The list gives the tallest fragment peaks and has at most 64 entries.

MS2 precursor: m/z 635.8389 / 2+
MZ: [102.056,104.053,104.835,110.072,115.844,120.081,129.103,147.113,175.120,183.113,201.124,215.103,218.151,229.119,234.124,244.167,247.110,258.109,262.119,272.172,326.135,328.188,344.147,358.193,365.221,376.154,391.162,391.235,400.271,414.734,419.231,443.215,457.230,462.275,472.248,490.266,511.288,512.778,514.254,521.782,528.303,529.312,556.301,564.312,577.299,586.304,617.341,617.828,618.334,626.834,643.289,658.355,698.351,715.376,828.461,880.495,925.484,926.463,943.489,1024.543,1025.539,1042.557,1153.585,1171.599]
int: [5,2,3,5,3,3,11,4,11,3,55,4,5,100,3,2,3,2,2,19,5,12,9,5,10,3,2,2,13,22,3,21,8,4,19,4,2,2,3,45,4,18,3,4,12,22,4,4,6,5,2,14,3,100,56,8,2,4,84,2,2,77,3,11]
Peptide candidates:
  VEVDLGEEKPR [0.99]
Modifications: none
Elemental formula: C54H91N15O20
Precursor mass error: +5.3 ppm
Cleavages seen: 10 of 10
Protein match: Methionine--tRNA ligase (metG, Q72AE2)
Location: 588-598
Observed mass: 1269.663 Da
Order taken from the database: none
Ions assigned:
- y(1), 175.120
- y(2), 272.172
- y(3), 400.271
- y(4), 529.312
- y(5), 658.355
- y(6), 715.376
- y(6)(2+), 358.193
- y(7), 828.461
- y(7)(2+), 414.734
- y(8), 943.489
- y(8)(2+), 472.248
- y(9), 1042.557
- y(9)(2+), 521.782
- y(10), 1171.599
- y(10)(2+), 586.304
- b(2), 229.119
- b(3), 328.188
- b(4), 443.215
- b(5), 556.301
- y(6)-NH3, 698.351
- y(8)-H2O, 925.484
- y(8)-NH3, 926.463
- y(9)-H2O, 1024.543
- y(9)-NH3, 1025.539
- y(9)-H2O(2+), 512.778
- y(10)-H2O, 1153.585
- y(10)-H2O(2+), 577.299
- a(2), 201.124
- a(5), 528.303
- precursor-H2O(2+), 626.834
- int(VD), 215.103
- int(EVD-H2O), 326.135
- int(EVD), 344.147
- int(EVDL), 457.230
- imm E, 102.056

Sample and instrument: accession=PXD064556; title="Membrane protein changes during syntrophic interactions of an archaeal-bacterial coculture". The study covers Nitratidesulfovibrio vulgaris str. Hildenborough and Methanococcus maripaludis S2. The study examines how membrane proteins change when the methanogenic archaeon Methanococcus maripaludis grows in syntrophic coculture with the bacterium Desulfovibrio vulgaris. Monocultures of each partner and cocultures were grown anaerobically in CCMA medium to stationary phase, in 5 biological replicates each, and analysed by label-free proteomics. Sample conditions: material: whole cells; medium: CCMA medium, anaerobic, 37 °C; time: stationary phase. The proteins underwent trypsin digestion. Mass spectrometer Orbitrap Exploris 480, fragmentation HCD.